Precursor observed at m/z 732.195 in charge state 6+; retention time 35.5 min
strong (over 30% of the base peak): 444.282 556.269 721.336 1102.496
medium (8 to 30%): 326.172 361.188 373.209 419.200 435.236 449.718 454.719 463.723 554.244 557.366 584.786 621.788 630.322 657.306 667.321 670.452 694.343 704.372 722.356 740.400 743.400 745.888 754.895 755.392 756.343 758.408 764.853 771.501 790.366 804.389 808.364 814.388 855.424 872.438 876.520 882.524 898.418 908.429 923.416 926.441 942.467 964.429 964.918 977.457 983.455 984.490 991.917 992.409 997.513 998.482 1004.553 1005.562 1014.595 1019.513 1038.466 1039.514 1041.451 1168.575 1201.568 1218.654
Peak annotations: 373.209 is internal ISTA, 435.236 is b4, 444.282 is y4, 554.244 is internal PTAM[Oxidation]H, 556.269 is b10^2, 557.366 is y5, 621.788 is b11^2, 657.306 is b12^2, 667.321 is internal PTAM[Oxidation]HI, 670.452 is y6, 721.336 is b13^2, 756.343 is b14-NH3^2, 764.853 is b14^2, 771.501 is y7, 808.364 is b15^2, 882.524 is y8-NH3, 898.418 is b8, 964.429 is b18-H2O^2, 964.918 is b18-NH3^2, 1004.553 is y18-H2O^2
Proposed peptide: TPVHPNDHVNMAQSSNDTFPTAM[Oxidation]HISTAIEIDQTLLPSLK selected as M+1
Estimated confidence: 70%
Lower-ranked matches: TPVHPNDHVNMAQSSN[Deamidated]DTFPTAM[Oxidation]HISTAIEIDQTLLPSLK (confidence 15%); TPVHPNDHVNMAQSSNDTFP[Oxidation]TAMHISTAIEIDQTLLPSLK selected as M+1 (confidence 5%)
Neutral mass: 4387.126 Da (M+1 peak)

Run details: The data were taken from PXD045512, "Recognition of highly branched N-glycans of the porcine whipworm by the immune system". Species sampled: Trichuris suis. Enzyme used for proteolysis: trypsin. Run on Q Exactive.